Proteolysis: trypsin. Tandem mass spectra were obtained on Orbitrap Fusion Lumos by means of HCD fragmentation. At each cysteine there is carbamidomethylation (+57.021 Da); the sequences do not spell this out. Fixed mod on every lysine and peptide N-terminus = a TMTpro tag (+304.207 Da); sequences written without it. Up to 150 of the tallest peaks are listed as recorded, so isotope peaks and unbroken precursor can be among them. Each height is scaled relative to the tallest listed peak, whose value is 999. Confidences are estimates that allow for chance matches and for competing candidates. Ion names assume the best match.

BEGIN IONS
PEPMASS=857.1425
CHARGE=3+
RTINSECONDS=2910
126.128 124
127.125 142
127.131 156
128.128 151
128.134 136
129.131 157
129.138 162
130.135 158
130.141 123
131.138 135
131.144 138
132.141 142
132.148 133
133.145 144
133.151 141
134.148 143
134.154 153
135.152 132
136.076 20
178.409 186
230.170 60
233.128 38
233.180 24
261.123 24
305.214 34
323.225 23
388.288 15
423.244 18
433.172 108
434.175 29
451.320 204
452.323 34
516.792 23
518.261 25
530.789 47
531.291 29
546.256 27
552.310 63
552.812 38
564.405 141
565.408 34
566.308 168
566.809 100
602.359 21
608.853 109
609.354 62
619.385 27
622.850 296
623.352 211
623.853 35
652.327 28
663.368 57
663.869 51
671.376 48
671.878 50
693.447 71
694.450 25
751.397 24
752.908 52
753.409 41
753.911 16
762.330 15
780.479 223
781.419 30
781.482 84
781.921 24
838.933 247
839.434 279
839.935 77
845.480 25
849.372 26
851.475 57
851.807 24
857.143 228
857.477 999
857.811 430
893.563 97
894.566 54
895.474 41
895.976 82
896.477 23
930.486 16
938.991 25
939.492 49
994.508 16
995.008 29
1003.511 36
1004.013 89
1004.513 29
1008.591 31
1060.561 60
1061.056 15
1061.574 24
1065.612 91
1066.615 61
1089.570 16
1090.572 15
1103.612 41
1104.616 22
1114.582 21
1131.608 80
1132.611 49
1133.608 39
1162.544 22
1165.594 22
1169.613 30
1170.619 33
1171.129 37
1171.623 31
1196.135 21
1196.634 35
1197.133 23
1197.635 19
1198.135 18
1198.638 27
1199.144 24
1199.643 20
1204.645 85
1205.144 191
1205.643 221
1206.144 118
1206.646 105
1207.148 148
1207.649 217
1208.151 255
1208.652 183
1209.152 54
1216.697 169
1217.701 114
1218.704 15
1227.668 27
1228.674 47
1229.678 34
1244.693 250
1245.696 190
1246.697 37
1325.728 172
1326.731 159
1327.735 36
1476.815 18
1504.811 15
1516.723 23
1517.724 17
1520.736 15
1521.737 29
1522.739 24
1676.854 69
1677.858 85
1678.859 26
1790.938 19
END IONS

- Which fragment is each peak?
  [(451.320, "y1 +K"), (564.405, "y2 +L"), (693.447, "y3 +E"), (780.479, "y4 +S"), (893.563, "y5 +I"), (1008.591, "y6 +D"), (1065.612, "y7 +G"), (1228.674, "y8 +Y"), (1325.728, "y9 +P"), (663.368, "y9^2"), (619.385, "b3 +ASR"), (845.480, "b5 +PE"), (423.244, "b5^2"), (530.789, "b7^2 +SQ"), (1131.608, "b8 +A"), (566.308, "b8^2"), (1244.693, "b9 +L"), (622.850, "b9^2"), (671.376, "b10^2 +P"), (1504.811, "b11 +Y"), (752.908, "b11^2"), (781.419, "b12^2 +G"), (1676.854, "b13 +D"), (838.933, "b13^2"), (895.474, "b14^2 +I"), (938.991, "b15^2 +S"), (1003.511, "b16^2 +E"), (602.359, "b3-NH3"), (1114.582, "b8-NH3"), (1227.668, "b9-NH3"), (994.508, "b16-H2O^2"), (1103.612, "a8"), (1216.697, "a9"), (1476.815, "a11"), (851.475, "precursor-NH3^3"), (857.143, "precursor^3"), (233.128, "PY-CO internal"), (261.123, "PY internal"), (433.172, "PYGD internal"), (546.256, "PYGDI internal"), (136.076, "immonium Y"), (305.214, "cleaved tag"), (126.128, "tag reporter"), (127.125, "tag reporter"), (127.131, "tag reporter"), (128.128, "tag reporter"), (128.134, "tag reporter"), (129.131, "tag reporter"), (129.138, "tag reporter"), (130.135, "tag reporter"), (130.141, "tag reporter"), (131.138, "tag reporter"), (131.144, "tag reporter"), (132.141, "tag reporter"), (132.148, "tag reporter"), (133.145, "tag reporter"), (133.151, "tag reporter"), (134.148, "tag reporter"), (134.154, "tag reporter"), (135.152, "tag reporter"), (434.175, "PYGD internal isotope"), (452.323, "y1 isotope"), (531.291, "b7^2 isotope"), (565.408, "y2 isotope"), (566.809, "b8^2 isotope"), (623.352, "b9^2 isotope"), (623.853, "b9^2 2nd isotope"), (663.869, "y9^2 isotope"), (671.878, "b10^2 isotope"), (694.450, "y3 isotope"), (753.409, "b11^2 isotope"), (753.911, "b11^2 2nd isotope"), (781.482, "y4 isotope"), (781.921, "b12^2 isotope"), (839.434, "b13^2 isotope"), (839.935, "b13^2 2nd isotope"), (851.807, "precursor-NH3^3 isotope"), (894.566, "y5 isotope"), (895.976, "b14^2 isotope"), (896.477, "b14^2 2nd isotope"), (939.492, "b15^2 isotope"), (995.008, "b16-H2O^2 isotope"), (1066.615, "y7 isotope"), (1104.616, "a8 isotope"), (1132.611, "b8 isotope"), (1133.608, "b8 2nd isotope"), (1217.701, "a9 isotope"), (1218.704, "a9 2nd isotope"), (1229.678, "y8 isotope"), (1245.696, "b9 isotope"), (1246.697, "b9 2nd isotope"), (1326.731, "y9 isotope"), (1327.735, "y9 2nd isotope"), (1677.858, "b13 isotope"), (1678.859, "b13 2nd isotope")]

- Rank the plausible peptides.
  ASRPESQALPYGDISELK
Assignment confidence: 99%

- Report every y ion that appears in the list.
  y1, y2, y3, y4, y5, y6, y7, y8 and y9.

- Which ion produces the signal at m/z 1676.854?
  m/z 1676.854 is b13: the first 13 residues (ASRPESQALPYGD), charge 1+.

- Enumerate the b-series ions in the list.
  b3, b5, b7, b8, b9, b10, b11, b12, b13, b14, b15 and b16.

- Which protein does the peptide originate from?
  N-acetylgalactosaminyltransferase 7 (GALNT7, Q86SF2), residues 482 to 499.